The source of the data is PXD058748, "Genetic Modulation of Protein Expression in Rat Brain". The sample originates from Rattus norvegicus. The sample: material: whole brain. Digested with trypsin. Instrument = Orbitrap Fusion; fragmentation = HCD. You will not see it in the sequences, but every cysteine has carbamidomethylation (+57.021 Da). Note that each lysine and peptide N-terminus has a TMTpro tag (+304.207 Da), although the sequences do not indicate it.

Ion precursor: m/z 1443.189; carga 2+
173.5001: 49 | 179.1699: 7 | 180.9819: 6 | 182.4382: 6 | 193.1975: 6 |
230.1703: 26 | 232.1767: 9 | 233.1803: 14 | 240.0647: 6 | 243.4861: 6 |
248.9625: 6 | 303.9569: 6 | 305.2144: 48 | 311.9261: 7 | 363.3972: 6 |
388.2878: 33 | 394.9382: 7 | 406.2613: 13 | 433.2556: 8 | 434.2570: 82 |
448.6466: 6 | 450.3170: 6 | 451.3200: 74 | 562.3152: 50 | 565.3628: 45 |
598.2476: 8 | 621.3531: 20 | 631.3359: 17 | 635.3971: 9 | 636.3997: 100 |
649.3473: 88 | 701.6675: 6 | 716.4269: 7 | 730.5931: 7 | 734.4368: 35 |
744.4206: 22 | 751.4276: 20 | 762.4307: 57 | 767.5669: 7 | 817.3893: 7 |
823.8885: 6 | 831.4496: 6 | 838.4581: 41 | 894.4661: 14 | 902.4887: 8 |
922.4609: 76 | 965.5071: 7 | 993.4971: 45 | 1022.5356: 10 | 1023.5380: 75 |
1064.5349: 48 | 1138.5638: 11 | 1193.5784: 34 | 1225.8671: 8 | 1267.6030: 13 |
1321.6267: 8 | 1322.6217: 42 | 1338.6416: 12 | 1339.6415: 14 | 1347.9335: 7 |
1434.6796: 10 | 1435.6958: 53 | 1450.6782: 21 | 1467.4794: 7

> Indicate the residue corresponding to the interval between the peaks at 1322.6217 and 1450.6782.
The match is glutamine (Q): gap 128.0565, residue mass 128.0586.

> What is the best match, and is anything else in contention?
EQSICAAEEQPAEDGQSDANK, confident

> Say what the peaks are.
636.3997 is y3; 649.3473 is b3; 434.2570 is b1; 922.4609 is b5; 1023.5380 is y7; 451.3200 is y1; 762.4307 is b4; 1435.6958 is y11; 562.3152 is b2; 1064.5349 is b7; 305.2144 is cleaved tag; 565.3628 is y2; 993.4971 is b6; 1322.6217 is b9; 838.4581 is y5; 734.4368 is a4; 1193.5784 is b8; 744.4206 is b4-18; 1450.6782 is b10; 621.3531 is a3; 751.4276 is y4; 631.3359 is b3-18; 894.4661 is a5; 1339.6415 is y10 isotope; 406.2613 is a1; 1267.6030 is y9; 1338.6416 is y10; 1138.5638 is y8; 1434.6796 is p-17^2; 598.2476 is int(PAEDGQ); 1321.6267 is y10-17; 965.5071 is a6